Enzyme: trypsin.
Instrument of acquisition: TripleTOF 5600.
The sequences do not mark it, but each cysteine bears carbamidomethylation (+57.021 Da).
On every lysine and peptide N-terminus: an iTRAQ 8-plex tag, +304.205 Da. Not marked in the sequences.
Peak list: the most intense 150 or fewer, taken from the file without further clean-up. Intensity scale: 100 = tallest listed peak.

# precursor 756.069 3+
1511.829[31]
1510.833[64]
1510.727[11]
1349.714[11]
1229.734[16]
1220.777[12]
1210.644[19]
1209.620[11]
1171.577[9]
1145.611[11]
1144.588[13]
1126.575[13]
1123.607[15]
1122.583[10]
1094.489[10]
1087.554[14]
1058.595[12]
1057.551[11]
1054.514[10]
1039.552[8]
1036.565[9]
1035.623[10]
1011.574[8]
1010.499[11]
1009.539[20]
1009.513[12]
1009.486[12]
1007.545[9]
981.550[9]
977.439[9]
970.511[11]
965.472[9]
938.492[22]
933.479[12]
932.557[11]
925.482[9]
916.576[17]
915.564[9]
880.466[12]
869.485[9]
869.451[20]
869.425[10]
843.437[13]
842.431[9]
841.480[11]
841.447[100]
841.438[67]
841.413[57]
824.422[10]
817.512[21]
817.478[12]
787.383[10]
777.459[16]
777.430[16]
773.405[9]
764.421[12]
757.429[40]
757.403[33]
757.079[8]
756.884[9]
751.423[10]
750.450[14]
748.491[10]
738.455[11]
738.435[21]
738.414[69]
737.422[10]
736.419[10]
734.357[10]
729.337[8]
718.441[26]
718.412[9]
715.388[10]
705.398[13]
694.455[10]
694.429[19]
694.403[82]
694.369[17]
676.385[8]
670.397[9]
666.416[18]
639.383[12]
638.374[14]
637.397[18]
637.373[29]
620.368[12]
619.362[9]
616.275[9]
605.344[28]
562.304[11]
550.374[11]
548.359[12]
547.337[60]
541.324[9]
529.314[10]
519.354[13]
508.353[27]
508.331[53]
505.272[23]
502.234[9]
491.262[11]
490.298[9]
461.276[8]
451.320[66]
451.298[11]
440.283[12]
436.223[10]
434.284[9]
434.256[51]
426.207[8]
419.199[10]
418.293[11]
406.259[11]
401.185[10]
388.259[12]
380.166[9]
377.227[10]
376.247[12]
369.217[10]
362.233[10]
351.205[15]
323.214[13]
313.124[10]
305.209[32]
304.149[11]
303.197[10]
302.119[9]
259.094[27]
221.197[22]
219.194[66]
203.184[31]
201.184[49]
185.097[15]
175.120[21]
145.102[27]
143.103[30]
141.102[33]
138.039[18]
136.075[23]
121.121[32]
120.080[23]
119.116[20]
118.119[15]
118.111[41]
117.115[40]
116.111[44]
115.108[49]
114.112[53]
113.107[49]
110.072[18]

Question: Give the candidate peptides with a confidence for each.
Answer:
* EIFM[+15.9949]PALSSTMTEGK - 99%

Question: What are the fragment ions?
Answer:
| m/z | ion |
|---|---|
| 113.11 | tag reporter |
| 114.11 | tag reporter |
| 115.11 | tag reporter |
| 116.11 | tag reporter |
| 117.12 | tag reporter |
| 118.11 | tag reporter |
| 118.12 | tag reporter |
| 119.12 | tag reporter |
| 121.12 | tag reporter |
| 369.22 | int PALS |
| 406.26 | a1 |
| 434.26 | b1 |
| 434.28 | y1-NH3 |
| 451.32 | y1 |
| 508.33 | y2 |
| 519.35 | a2 |
| 547.34 | b2 |
| 619.36 | y3-H2O |
| 620.37 | y3-NH3 |
| 637.37 | y3 |
| 638.37 | y3 iso1 |
| 666.42 | a3 |
| 676.39 | b3-H2O |
| 694.40 | b3 |
| 738.44 | y4 |
| 841.45 | b4 |
| 869.49 | y5 |
| 938.49 | b5 |
| 970.51 | y6 |
| 1009.54 | b6 |
| 1039.55 | y7-H2O |
| 1057.55 | y7 |
| 1126.58 | y8-H2O |
| 1144.59 | y8 |

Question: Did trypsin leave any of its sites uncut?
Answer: The peptide contains none.